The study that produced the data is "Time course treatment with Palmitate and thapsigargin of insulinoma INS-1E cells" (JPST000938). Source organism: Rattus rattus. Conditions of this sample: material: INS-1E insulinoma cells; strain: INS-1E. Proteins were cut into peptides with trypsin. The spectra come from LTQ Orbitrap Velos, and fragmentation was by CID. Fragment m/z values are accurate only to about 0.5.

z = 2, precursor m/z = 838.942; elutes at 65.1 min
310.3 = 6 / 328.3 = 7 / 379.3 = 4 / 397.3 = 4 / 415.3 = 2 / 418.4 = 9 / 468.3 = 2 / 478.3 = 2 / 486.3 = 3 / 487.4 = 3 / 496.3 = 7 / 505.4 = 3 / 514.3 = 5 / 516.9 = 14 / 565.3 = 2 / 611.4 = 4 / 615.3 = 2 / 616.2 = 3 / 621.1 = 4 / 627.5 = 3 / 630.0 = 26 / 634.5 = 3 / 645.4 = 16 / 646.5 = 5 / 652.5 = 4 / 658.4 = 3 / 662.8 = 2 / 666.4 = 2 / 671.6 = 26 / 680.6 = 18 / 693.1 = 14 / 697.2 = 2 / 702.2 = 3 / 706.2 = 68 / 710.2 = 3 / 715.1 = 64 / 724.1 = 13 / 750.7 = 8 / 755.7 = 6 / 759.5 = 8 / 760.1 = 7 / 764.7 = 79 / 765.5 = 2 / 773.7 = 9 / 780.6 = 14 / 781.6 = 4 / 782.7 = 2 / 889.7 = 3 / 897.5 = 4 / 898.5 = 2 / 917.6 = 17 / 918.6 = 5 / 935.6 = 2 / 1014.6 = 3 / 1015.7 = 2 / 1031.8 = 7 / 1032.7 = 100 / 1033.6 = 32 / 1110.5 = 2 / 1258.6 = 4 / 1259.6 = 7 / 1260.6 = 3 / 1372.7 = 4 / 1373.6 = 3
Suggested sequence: [+304.2054]-LSFQHDPETSVL (near certain)
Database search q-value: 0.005
Neutral mass: 1675.869 Da
Peptide ends: one end was not made by the enzyme
Residues whose order the peaks leave open: P7-E8
Assignments: 645.4 y6; 897.5 y8; 1259.6 y11; 418.4 b1; 505.4 b2; 652.5 b3; 780.6 b4; 917.6 b5; 1032.7 b6; 516.9 b6²⁺; 1258.6 b8; 630.0 b8²⁺; 680.6 b9²⁺; 724.1 b10²⁺; 773.7 b11²⁺; 627.5 y6-H2O; 634.5 b3-H2O; 1014.6 b6-H2O; 671.6 b9-H2O²⁺; 715.1 b10-H2O²⁺; 764.7 b11-H2O²⁺; 889.7 a5; 646.5 y6 iso1; 781.6 b4 iso1; 898.5 y8 iso1; 918.6 b5 iso1; 1033.6 b6 iso1; 1260.6 y11 iso1